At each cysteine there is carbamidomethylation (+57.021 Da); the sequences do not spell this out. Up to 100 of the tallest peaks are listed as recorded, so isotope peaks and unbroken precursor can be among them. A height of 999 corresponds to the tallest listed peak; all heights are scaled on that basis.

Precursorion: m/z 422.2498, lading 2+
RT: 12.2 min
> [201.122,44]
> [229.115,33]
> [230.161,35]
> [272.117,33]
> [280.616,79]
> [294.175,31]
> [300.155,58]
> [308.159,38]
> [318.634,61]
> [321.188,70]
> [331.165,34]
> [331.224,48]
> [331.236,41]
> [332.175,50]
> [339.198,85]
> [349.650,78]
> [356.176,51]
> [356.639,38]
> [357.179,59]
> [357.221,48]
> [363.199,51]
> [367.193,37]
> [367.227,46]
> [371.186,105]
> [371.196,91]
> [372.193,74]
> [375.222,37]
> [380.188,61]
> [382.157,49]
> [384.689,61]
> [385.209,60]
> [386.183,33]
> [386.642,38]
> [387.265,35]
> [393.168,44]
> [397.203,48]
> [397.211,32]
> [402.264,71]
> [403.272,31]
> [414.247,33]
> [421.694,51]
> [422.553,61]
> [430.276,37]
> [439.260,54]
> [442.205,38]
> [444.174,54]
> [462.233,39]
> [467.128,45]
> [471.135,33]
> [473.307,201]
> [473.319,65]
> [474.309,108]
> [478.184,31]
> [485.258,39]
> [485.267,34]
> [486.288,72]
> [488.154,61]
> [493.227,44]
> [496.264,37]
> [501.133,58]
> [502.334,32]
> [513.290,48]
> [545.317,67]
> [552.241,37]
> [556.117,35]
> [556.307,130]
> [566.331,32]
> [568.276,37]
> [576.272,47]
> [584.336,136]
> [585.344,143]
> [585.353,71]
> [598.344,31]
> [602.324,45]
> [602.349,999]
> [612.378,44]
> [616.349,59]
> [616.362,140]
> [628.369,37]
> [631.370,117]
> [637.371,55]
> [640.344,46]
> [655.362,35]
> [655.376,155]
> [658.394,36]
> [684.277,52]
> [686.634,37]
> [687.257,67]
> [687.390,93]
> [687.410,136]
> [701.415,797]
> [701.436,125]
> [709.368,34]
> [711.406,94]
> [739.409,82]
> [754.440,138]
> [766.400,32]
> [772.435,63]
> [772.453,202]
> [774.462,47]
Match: AAVEAALKA, probability 0.99
Mods: none
Monoisotopic mass: 842.4862 Da
Mass error: -1.3 ppm
Intensity explained: 38%
Bonds covered: 7 of 8
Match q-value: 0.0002
Observed mass: 842.485 Da
Residues the ladder does not order: L7-K8
What each peak is: 201.122 y2-NH3, 300.155 internal AVE, 331.236 y3, 371.196 b4, 385.209 internal EAAL, 402.264 y4, 473.307 y5, 474.309 y5 isotope, 584.336 y6-H2O, 602.349 y6, 701.415 y7, 754.440 b8, 772.453 y8

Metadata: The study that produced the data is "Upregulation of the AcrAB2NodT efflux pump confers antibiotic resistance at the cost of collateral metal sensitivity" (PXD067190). Taxon: Caulobacter vibrioides. The peptides come from proteins digested with trypsin. Instrument: timsTOF Pro.